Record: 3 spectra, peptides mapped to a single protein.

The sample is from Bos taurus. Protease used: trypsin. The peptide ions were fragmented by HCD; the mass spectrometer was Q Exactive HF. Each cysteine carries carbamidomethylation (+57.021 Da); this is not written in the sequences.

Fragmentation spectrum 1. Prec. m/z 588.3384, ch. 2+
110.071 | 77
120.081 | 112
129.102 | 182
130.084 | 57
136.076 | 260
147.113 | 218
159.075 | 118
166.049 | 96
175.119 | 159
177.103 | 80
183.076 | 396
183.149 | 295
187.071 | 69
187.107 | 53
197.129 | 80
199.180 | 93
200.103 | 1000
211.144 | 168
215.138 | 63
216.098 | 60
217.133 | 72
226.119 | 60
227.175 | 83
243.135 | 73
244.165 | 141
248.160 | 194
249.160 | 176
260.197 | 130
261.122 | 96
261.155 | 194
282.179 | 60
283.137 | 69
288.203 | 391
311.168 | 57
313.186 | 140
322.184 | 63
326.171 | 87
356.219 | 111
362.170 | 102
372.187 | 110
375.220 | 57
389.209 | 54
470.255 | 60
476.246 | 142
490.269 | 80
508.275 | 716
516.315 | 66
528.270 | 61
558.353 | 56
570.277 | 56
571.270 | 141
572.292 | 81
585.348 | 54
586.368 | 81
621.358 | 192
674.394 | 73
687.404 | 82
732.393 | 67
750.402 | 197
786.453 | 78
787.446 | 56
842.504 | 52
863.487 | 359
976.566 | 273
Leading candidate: AQILELPYTK
Reliability: 0.99
Ions assigned: b2 200.103, y4 508.275, b2-NH3 183.076, y7 863.487, internal-LP-CO 183.149, y8 976.566, imm(Y) 136.076, y1 147.113, y6 750.402, y2 248.160, y5 621.358, y1-H2O 129.102, internal-LP 211.144, b3 313.186, internal-ILE 356.219, internal-PYT 362.170, internal-PY 261.122, internal-IL-CO 199.180, internal-IL 227.175, y4-H2O 490.269, internal-LE 243.135, y6-H2O 732.393, internal-LE-CO 215.138, y1-NH3 130.084

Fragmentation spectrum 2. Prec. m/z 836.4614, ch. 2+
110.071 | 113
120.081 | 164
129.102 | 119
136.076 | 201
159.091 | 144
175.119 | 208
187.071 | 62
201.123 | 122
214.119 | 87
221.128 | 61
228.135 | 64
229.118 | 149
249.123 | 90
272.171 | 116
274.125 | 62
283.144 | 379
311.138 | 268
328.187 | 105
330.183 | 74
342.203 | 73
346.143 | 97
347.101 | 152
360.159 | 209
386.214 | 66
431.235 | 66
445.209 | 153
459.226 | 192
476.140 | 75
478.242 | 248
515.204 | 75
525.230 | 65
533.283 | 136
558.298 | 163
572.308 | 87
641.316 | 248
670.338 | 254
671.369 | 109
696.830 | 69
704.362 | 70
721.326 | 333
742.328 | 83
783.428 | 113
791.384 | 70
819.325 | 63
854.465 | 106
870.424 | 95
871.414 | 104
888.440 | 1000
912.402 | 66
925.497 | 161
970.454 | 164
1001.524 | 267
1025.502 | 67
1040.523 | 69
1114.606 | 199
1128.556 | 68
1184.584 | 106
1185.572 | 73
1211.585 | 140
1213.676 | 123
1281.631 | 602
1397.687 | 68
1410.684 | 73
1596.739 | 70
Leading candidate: LDMVVLLPSGSADNLK
Reliability: 0.90
Ions assigned: y9 888.440, y10 1001.524, b3 360.159, y11 1114.606, b4 459.226, b5 558.298, internal-DMVV 445.209, b2 229.118, y12 1213.676, a2 201.123, y1-H2O 129.102, y9-NH3 871.414, internal-DMV 346.143, y9-H2O 870.424, internal-MVV 330.183, y8 791.384, y7 704.362, a4 431.235

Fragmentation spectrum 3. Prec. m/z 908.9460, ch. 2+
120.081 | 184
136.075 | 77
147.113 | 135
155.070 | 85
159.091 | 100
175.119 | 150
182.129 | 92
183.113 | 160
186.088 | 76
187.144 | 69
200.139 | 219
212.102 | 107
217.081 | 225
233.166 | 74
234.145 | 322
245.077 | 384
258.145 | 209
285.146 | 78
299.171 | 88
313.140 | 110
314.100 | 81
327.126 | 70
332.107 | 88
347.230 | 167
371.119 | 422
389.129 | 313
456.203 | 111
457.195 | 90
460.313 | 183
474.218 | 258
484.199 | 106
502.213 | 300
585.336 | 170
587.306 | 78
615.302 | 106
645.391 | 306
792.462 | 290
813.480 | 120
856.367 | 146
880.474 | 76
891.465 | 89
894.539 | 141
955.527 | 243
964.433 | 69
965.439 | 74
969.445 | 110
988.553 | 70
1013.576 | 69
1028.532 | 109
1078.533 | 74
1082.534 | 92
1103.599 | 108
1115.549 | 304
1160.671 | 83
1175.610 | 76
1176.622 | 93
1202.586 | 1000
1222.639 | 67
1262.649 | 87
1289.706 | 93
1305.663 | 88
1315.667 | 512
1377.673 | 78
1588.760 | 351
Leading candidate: DESGLLSCYFGQLLSK
Reliability: 0.99
Ions assigned: y10 1202.586, y11 1315.667, b4-H2O 371.119, b2 245.077, y2 234.145, b4 389.129, y6 645.391, y9 1115.549, b5 502.213, y7 792.462, a5 474.218, y8 955.527, a2 217.081, internal-SGL 258.145, imm(F) 120.081, y4 460.313, y3 347.230, y1 147.113, b5-H2O 484.199, b6 615.302, b3 332.107, internal-GQL 299.171, b3-H2O 314.100, a6 587.306, imm(Y) 136.075, internal-GQ 186.088

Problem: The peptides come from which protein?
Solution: Serpin family B member 12 (SERPINB12, E1BDF5).

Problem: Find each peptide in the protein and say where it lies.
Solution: DESGLLSCYFGQLLSK (107-122), AQILELPYTK (260-269), LDMVVLLPSGSADNLK (272-287).

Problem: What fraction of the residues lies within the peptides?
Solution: The sequence coverage is 42 of 425 residues, equal to 10%.